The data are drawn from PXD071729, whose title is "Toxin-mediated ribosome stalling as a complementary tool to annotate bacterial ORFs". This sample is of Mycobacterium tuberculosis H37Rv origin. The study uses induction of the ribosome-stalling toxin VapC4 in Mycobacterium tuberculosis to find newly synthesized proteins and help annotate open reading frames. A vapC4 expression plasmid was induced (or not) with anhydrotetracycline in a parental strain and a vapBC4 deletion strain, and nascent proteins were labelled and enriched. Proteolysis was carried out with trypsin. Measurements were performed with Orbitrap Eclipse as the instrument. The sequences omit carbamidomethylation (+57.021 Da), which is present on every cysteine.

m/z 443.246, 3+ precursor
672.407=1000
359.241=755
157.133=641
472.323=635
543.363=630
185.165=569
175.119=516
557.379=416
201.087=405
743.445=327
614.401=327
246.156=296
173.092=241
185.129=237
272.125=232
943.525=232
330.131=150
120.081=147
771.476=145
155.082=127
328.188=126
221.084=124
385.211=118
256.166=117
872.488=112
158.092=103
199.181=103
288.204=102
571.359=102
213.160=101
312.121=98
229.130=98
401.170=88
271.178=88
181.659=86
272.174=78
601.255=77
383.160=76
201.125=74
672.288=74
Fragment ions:
175.119,y1
246.156,y2
359.241,y3
472.323,y4
543.363,y5
614.401,y6
743.445,y7
872.488,y8
943.525,y9
185.129,b2
256.166,b3
385.211,b4
158.092,y1-NH3
229.130,y2-NH3
157.133,a2
173.092,AE-CO internal
201.087,AE internal
272.125,AEA internal
312.121,EAE-H2O internal
330.131,EAE internal
401.170,AEAE internal
Peptide: AIAEAEEAALLAR
Match confidence: secure
Modifications: none; Formula: C57H98N16O20; Matched intensity: 64%; Backbone bonds with an ion: 11 of 12; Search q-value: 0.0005; Species: Mycobacterium tuberculosis; Neutral mass: 1326.716 Da